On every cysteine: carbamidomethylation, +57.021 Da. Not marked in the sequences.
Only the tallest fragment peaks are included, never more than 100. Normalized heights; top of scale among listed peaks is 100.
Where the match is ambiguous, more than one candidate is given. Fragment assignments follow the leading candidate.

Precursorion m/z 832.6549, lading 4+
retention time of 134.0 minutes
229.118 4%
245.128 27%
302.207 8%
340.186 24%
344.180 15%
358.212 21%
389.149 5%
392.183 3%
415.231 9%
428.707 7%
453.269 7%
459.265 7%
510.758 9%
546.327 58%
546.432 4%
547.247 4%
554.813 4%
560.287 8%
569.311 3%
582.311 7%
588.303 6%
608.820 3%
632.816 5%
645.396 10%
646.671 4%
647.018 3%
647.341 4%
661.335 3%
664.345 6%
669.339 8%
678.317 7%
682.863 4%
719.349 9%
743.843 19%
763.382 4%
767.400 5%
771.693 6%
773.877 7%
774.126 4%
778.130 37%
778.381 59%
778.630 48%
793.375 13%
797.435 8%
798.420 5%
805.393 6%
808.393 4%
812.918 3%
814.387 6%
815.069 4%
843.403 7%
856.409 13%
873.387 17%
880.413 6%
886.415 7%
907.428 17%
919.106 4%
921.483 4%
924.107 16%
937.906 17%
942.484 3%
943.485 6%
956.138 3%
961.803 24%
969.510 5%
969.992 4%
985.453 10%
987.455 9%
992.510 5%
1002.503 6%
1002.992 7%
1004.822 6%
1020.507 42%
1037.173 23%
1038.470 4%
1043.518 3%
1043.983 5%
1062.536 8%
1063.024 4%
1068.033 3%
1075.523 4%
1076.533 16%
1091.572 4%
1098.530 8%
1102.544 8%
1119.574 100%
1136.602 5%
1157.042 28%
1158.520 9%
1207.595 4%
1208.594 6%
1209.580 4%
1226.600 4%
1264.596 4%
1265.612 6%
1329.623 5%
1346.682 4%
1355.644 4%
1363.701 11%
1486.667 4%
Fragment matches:
y4	459.265
y5	588.303
y6	719.349
y7	856.409
y7++	428.707
y8	985.453
y9	1098.530
y10	1226.600
y11	1355.644
y11++	678.317
y12	1486.667
y12++	743.843
y13++	793.375
y14++	873.387
y15++	937.906
y16++	987.455
y17++	1043.983
y19++	1157.042
y19+++	771.693
y20+++	814.387
y21++	1264.596
y21+++	843.403
y22+++	886.415
y23+++	924.107
y24+++	961.803
y25+++	1004.822
y26+++	1037.173
y26++++	778.130
b16++	921.483
y10-H2O	1208.594
y10-NH3	1209.580
int. PEL	340.186
int. VEC	389.149
int. PELL	453.269
int. PELLE	582.311
y26++++ M+1	778.381
y26++++ M+2	778.630
Assignment: FAPELLESKPEIVECVMEQLEHMEGNLR
Conf.: 0.99
PTMs: only the fixed ones
Molecular formula: C144H231N37O47S3
Theoretical neutral mass: 3326.5985 Da
Precursor mass error: -2.4 ppm
Matched intensity: 45%
Bond coverage: 22 of 27
Observed mass: 3326.590 Da

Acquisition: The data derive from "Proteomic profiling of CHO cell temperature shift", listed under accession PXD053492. Sample species: Cricetulus griseus. The sample: strain: CHO-K1 (monoclonal antibody producing); material: cells; medium: SFM-II; treatment: temperature shift to 31 °C. The proteins were cleaved with trypsin. Mass spectrometer: Orbitrap Eclipse. Fragmentation method: HCD.